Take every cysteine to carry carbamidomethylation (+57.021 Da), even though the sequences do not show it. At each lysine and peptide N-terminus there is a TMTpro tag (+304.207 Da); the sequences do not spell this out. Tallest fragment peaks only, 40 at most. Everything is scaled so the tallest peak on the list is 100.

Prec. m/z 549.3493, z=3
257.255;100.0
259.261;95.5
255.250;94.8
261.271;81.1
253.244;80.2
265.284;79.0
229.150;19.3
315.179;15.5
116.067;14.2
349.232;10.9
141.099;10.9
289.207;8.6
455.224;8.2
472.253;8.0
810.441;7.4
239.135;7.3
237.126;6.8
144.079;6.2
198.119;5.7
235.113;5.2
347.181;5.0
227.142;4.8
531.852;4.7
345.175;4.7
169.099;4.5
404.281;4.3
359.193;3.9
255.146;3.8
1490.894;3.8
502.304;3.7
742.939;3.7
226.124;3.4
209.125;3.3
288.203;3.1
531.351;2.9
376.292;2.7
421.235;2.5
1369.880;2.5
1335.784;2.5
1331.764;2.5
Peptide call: VKPQIPAER
Est. probability: 0.90
Mods: only the fixed ones; Chemical formula: C62[13C]14H130N16[15N]4O19; Calculated monoisotopic mass: 1645.0172 Da; Precursor error: +5.4 ppm; Share of listed intensity explained: 5%; Cleavages seen: 4 of 8; Protein: Ubiquitin carboxyl-terminal hydrolase 8 (Usp8, G3H049); Position in protein: 659-667; Observed mass: 1645.026 Da; Residues the ladder does not order: P3-Q4, P6-R9
Fragment matches: a1 at 376.292 | b1 at 404.281 | y4-NH3 at 455.224 | y4 at 472.253 | b4^2 at 531.351 | y7 at 810.441

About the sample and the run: The specimen is from Cricetulus griseus. Sample conditions: run type: fraction series; strain: CHO-K1 GS; material: cells; extract: tryptic peptides, high pH reversed-phase fraction; fraction: fraction 3. Protein digestion was performed with trypsin. Instrument = timsTOF Pro.